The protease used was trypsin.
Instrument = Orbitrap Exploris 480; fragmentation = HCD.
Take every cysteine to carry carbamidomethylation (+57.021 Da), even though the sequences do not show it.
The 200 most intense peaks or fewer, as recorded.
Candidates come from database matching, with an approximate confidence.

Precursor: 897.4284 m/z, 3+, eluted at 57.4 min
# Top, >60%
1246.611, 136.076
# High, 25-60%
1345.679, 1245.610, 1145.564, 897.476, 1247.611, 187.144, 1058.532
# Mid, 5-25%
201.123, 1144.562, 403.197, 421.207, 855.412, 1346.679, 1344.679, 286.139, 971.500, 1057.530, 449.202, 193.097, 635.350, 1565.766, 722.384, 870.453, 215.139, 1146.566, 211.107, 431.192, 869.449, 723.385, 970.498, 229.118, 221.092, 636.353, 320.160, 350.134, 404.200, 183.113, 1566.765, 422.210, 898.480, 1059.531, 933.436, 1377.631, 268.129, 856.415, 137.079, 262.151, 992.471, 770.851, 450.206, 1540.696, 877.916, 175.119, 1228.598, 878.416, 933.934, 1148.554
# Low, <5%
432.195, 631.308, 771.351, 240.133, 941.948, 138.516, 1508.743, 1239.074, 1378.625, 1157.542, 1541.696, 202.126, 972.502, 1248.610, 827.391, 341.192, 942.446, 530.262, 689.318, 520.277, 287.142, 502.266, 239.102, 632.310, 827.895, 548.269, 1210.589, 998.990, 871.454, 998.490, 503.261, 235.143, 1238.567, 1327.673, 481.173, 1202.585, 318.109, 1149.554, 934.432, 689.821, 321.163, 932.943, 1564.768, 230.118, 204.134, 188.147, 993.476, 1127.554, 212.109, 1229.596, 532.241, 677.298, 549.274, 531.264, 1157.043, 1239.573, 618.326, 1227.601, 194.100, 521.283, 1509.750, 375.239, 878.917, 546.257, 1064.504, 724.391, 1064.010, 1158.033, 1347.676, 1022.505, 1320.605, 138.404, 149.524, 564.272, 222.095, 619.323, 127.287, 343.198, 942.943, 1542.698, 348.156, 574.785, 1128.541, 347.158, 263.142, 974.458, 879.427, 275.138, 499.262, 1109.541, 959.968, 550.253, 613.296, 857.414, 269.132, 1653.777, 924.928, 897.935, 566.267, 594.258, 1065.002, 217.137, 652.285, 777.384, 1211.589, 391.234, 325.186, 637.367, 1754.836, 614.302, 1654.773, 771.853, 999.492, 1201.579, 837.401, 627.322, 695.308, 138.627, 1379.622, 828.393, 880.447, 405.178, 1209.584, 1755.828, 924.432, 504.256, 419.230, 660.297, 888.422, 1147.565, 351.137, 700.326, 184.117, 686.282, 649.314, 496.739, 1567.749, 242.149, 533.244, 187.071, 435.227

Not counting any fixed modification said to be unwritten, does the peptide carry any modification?
None to report.

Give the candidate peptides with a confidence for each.
1. TLYGEMIQTLYGGDGVHPMQSAHGK (99%)

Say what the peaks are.
136.076 Y immonium, 137.079 Y immonium M+1, 187.144 a2, 188.147 a2 M+1, 204.134 y2, 215.139 b2, 318.109 int(GEM), 325.186 int(IQT-H2O), 341.192 y3, 343.198 int(IQT), 350.134 int(YGE), 351.137 int(YGE) M+1, 431.192 int(GEMI), 432.195 int(GEMI) M+1, 435.227 b4, 481.173 int(YGEM), 496.739 y9^2+, 499.262 y5, 546.257 b5-H2O, 564.272 b5, 566.267 y11-NH3^2+, 574.785 y11^2+, 627.322 y6, 652.285 int(PMQSAH), 677.298 b6-H2O, 689.318 y14^2+, 689.821 y14^2+ M+1, 695.308 b6, 770.851 y15^2+, 771.351 y15^2+ M+1, 771.853 y15^2+ M+2, 827.391 y16^2+, 827.895 y16^2+ M+1, 828.393 y16^2+ M+2, 837.401 y8-H2O, 855.412 y8, 856.415 y8 M+1, 857.414 y8 M+2, 877.916 y17^2+, 878.416 y17^2+ M+1, 878.917 y17^2+ M+2, 879.427 y17^2+ M+3, 932.943 y18-H2O^2+, 933.436 y18-NH3^2+, 933.934 y18-NH3^2+ M+1, 934.432 y18-NH3^2+ M+2, 941.948 y18^2+, 942.446 y18^2+ M+1, 942.943 y18^2+ M+2, 974.458 y9-H2O, 992.471 y9, 993.476 y9 M+1, 998.490 y19^2+, 998.990 y19^2+ M+1, 999.492 y19^2+ M+2, 1064.010 y20^2+, 1064.504 y20^2+ M+1, 1065.002 y20^2+ M+2, 1128.541 y21^2+, 1148.554 y11, 1149.554 y11 M+1, 1157.043 y22^2+, 1157.542 y22^2+ M+1, 1158.033 y22^2+ M+2, 1238.567 y23^2+, 1239.074 y23^2+ M+1, 1239.573 y23^2+ M+2, 1320.605 y13, 1377.631 y14, 1378.625 y14 M+1, 1379.622 y14 M+2, 1540.696 y15, 1541.696 y15 M+1, 1542.698 y15 M+2, 1653.777 y16, 1654.773 y16 M+1, 1754.836 y17, 1755.828 y17 M+1
Apparently also in the isolation window: EVGYVTSSTFSPYLSR/2 at m/z 896.94, with 175.119 y1, 229.118 b2, 262.151 y2, 286.139 b3, 449.202 b4, 548.269 b5, 635.350 y5, 649.314 b6, 722.384 y6, 869.449 y7, 924.432 b9, 970.498 y8, 1057.530 y9, 1144.562 y10, 1245.610 y11, 1344.679 y12, 1564.768 y14